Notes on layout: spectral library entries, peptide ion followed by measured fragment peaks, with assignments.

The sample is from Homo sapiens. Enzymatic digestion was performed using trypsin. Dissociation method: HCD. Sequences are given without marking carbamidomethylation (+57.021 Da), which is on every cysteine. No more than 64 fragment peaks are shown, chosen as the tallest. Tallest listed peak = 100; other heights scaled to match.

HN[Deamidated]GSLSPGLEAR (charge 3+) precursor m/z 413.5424
110.072	22	immonium H
120.081	4	?
127.087	4	int PG-CO
129.102	5	?
136.076	2	?
147.113	2	?
155.082	14	int PG
156.077	6	?
158.092	2	y1-NH3+
164.082	5	?
171.113	2	int GL
175.119	10	y1+
198.585	4	?
207.088	2	?
229.129	4	y2-NH3+
232.003	2	?
234.125	2	?
235.083	4	b2-H2O+
239.161	1	?
242.077	2	int N[Deamidated]GS-H2O
246.156	33	y2+
253.093	7	b2+
260.088	4	int N[Deamidated]GS
268.165	4	int PGL
276.132	4	?
292.104	2	b3-H2O+
299.136	2	b6++
300.695	2	?
301.142	2	?
310.115	2	b3+
321.682	82	y6++
321.965	2	?
324.659	4	?
334.911	6	?
361.125	6	?
375.198	21	y3+
376.867	25	?
377.866	7	?
379.136	17	b4-H2O+
394.878	26	?
397.147	24	b4+
397.204	3	?
404.417	2	?
460.205	2	?
464.225	6	?
474.210	5	?
482.233	12	a5+
488.221	2	?
488.284	21	y4+
492.220	26	b5-H2O+
492.287	2	?
510.231	49	b5+
513.278	1	?
545.305	100	y5+
551.254	4	?
561.241	8	?
562.238	2	?
569.268	5	a6+
579.252	24	b6-H2O+
597.263	23	b6+
625.331	4	y6-NH3+
642.357	88	y6+
729.388	4	y7+
751.336	4	b8+
Conf.: 99%